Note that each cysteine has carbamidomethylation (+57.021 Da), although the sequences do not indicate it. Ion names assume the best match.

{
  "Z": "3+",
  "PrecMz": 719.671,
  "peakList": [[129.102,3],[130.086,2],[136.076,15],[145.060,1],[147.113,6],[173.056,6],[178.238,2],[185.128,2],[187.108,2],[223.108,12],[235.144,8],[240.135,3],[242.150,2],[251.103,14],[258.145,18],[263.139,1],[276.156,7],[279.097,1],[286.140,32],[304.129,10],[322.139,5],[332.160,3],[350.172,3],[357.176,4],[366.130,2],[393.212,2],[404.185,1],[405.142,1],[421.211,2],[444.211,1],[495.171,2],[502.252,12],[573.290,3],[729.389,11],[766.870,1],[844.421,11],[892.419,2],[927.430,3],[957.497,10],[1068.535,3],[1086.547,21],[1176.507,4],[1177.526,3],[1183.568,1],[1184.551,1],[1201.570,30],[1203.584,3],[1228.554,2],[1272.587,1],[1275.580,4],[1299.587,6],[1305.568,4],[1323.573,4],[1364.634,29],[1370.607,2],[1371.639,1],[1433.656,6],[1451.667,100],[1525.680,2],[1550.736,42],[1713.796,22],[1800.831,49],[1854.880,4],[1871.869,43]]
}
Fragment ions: y_1 at 147.113, y_2 at 276.156, y_4 at 502.252, y_5 at 573.290, y_6 at 729.389, y_7 at 844.421, y_8 at 957.497, y_9 at 1086.547, y_10 at 1201.570, y_11 at 1364.634, y_12 at 1451.667, y_13 at 1550.736, y_14 at 1713.796, y_15 at 1800.831, y_16 at 1871.869, b_2 at 173.056, b_3 at 286.140, b_4 at 357.176, b_5 at 444.211, y_1-H2O at 129.102, y_1-NH3 at 130.086, y_9-H2O at 1068.535, y_10-H2O at 1183.568, y_10-NH3 at 1184.551, y_12-H2O at 1433.656, y_13-H2O²⁺ at 766.870, y_16-H2O²⁺ at 927.430, a_2 at 145.060, a_3 at 258.145, internal LA at 185.128, internal VS at 187.108, internal SY-CO at 223.108, internal YV-CO at 235.144, internal GLA at 242.150, internal SY at 251.103, internal YV at 263.139, internal YD at 279.097, internal ASY-H2O at 304.129, internal ASY at 322.139, internal SYV-H2O at 332.160, internal SYV at 350.172, internal SYD at 366.130, internal ASYV at 421.211, internal SYDE at 495.171, imm Y at 136.076
Proposed sequence: DGLASYVSYDEIDRAPEEK (firm, 99%)
Modifications: none | Theoretical neutral mass: 2155.9910 Da | Bond coverage: 16 of 18 | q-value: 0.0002 | From protein: protein-synthesizing GTPase (LOC113499162, A0A7E5W3U6) | Order not fixed by the main ion series: D1-G2, P16-E17

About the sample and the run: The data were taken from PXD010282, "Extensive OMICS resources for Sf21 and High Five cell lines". Species in the dataset: Spodoptera frugiperda and Trichoplusia ni. Sample conditions: strain: High Five; material: cells; extract: tryptic peptides, high pH reversed-phase prefractionated; method: MaxQuant Andromeda peak list, HCD FTMS. The digesting enzyme was trypsin. Fragment m/z values are singly charged equivalents where a charge could be assigned, and as recorded otherwise.